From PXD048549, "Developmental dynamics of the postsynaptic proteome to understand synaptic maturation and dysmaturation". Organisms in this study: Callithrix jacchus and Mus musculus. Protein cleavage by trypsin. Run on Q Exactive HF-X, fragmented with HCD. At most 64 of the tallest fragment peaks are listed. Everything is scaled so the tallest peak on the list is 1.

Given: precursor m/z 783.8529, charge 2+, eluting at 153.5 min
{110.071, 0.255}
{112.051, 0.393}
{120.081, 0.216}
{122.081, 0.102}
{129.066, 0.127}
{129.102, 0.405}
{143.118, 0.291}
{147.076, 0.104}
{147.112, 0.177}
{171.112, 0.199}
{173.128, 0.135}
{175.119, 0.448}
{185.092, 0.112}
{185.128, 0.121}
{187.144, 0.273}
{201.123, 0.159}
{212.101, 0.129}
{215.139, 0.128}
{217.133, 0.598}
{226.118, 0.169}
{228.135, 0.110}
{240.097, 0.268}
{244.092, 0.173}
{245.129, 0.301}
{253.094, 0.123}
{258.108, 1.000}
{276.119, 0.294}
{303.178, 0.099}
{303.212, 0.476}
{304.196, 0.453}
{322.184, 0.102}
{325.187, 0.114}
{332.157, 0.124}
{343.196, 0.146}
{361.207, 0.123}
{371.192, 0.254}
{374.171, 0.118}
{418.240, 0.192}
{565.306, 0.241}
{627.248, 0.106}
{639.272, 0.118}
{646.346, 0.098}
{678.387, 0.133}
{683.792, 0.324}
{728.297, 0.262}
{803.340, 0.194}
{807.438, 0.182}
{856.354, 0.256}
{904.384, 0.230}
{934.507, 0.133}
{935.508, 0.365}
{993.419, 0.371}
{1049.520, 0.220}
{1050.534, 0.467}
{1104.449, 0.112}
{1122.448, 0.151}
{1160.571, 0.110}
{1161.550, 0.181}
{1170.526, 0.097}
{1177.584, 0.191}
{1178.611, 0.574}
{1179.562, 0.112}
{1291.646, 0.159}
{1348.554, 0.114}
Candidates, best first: {"ISPFEHQTYC[+58.0055]QR": 0.99}
Formula: C68H99N19O22S | Mass error: -1.3 ppm | Bond coverage: 8 of 11 | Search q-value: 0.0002 | Precursor neutral mass: 1565.691 Da | Residues whose order the peaks leave open: I1-S2, P3-F4, Y9-C10
Peak identities:
* 110.071 = immonium H
* 120.081 = immonium F
* 173.128 = a2
* 175.119 = y1
* 201.123 = b2
* 303.178 = y2
* 332.157 = internal-SPF
* 374.171 = internal-PFE
* 627.248 = y4
* 683.792 = y10 2+
* 728.297 = y5
* 856.354 = y6
* 993.419 = y7
* 1104.449 = y8-H2O
* 1122.448 = y8
* 1348.554 = y10-H2O
Probably co-isolated: SSTIQDQQLFDRK, charge 2, m/z 783.40; its peaks: y1 147.112, b3 276.119, y2 303.212, y3 418.240, y4 565.306, y5 678.387, y7 934.507, y9 1177.584